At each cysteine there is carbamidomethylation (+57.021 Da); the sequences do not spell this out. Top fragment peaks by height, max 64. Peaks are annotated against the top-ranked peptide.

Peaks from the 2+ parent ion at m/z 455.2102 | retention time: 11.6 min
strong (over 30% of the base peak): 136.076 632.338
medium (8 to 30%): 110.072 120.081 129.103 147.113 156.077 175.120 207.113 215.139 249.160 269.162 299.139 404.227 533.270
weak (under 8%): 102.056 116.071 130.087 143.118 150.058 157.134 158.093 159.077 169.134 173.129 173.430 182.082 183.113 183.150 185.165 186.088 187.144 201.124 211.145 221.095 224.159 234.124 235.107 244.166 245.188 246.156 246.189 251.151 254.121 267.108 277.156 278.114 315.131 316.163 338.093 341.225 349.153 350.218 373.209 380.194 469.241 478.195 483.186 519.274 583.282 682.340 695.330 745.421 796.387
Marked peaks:
156.08 y1 +H
269.16 y2 +I
469.24 y4 +AE
583.28 y5 +N
251.15 y2-18
380.19 y3-18
299.14 a2
315.13 NAE internal
349.15 YNA internal
478.20 YNAE internal
102.06 imm(E)
110.07 imm(H)
136.08 imm(Y)
Best candidate: YYNAEIH
Est. probability: 0.50

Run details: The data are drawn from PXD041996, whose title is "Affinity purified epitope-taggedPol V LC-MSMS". The sample originates from Arabidopsis thaliana. Conditions of this sample: strain: T87 cell line; material: cultured cells; genotype: stably expressing 3xFLAG-10xHis-NRPE1 and GFP; extract: anti-FLAG affinity purified Pol V complex; medium: JPL3 medium. The peptides result from digestion with trypsin. Instrument: Q Exactive, HCD.